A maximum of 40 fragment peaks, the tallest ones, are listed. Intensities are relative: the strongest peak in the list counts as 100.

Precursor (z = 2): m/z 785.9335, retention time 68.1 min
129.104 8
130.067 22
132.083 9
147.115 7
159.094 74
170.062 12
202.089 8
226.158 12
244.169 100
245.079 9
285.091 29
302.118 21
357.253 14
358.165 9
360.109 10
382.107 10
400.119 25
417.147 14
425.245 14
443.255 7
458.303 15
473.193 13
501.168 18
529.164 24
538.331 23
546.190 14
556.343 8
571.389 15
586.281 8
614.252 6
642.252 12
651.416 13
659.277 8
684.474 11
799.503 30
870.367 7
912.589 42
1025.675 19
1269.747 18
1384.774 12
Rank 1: WDDELLDILTIPK
Conf.: almost certain
PTMs: none; Molecular formula: C73H115N15O23; From protein: Glycerol kinase (glpK, A0AAW9JWM7); Protein's organism: Carnobacterium maltaromaticum; Residues the ladder does not order: none
Peak assignments:
129.104 8 y1-18
130.067 22 ?
132.083 9 ?
147.115 7 y1
159.094 74 Imm-W
170.062 12 ?
202.089 8 ?
226.158 12 y2-18
244.169 100 y2
245.079 9 int(DE)
285.091 29 ?
302.118 21 b2
357.253 14 y3
358.165 9 int(DEL)
360.109 10 int(DDE)
382.107 10 ?
400.119 25 ?
417.147 14 b3
425.245 14 ?
443.255 7 int(DILT)
458.303 15 y4
473.193 13 int(DDEL)
501.168 18 ?
529.164 24 ?
538.331 23 ?
546.190 14 b4
556.343 8 ?
571.389 15 y5
586.281 8 ?
614.252 6 ?
642.252 12 ?
651.416 13 ?
659.277 8 b5
684.474 11 y6
799.503 30 y7
870.367 7 ?
912.589 42 y8
1025.675 19 y9
1269.747 18 y11
1384.774 12 y12

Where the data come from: The sample: material: bacterial cells; medium: meat simulation medium; time: exponential growth phase. Enzyme used for proteolysis: trypsin. Instrument: Q Exactive HF-X; fragmentation: HCD.